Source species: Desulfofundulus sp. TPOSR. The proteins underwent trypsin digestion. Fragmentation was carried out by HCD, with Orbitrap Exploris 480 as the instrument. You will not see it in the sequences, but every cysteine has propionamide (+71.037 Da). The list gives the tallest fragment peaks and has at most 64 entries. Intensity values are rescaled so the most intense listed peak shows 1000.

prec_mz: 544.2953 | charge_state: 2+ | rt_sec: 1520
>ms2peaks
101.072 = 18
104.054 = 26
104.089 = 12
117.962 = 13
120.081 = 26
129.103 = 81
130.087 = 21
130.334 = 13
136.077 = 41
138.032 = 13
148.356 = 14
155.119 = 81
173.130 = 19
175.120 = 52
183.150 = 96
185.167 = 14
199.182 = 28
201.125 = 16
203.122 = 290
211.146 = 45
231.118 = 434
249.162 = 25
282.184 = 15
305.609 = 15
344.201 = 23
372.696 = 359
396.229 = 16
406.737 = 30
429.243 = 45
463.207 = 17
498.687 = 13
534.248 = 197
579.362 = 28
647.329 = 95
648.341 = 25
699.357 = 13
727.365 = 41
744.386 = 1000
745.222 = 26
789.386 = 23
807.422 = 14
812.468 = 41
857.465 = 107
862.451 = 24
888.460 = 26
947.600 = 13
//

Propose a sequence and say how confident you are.
#1 VMIPIANCR (99%)

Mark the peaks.
175.12  y1
463.21  y3
534.25  y4
647.33  y5
744.39  y6
372.70  y6++
857.47  y7
429.24  y7++
231.12  b2
344.20  b3
727.37  y6-NH3
203.12  a2
183.15  int IP-CO
211.15  int IP
282.18  int PIA
396.23  int PIAN
104.05  imm M

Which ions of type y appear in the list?
y1, y3, y4, y5, y6 and y7.

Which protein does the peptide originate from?
CarD family transcriptional regulator (GFC01_06800, A0A6N7IR10, Desulfofundulus thermobenzoicus), residues 45 to 53; number of other genes with the same peptide: 1.

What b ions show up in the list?
b2 and b3.

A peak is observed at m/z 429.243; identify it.
At m/z 429.243 the ion is y7++, which denotes the last 7 residues (IPIANCR), charge 2+.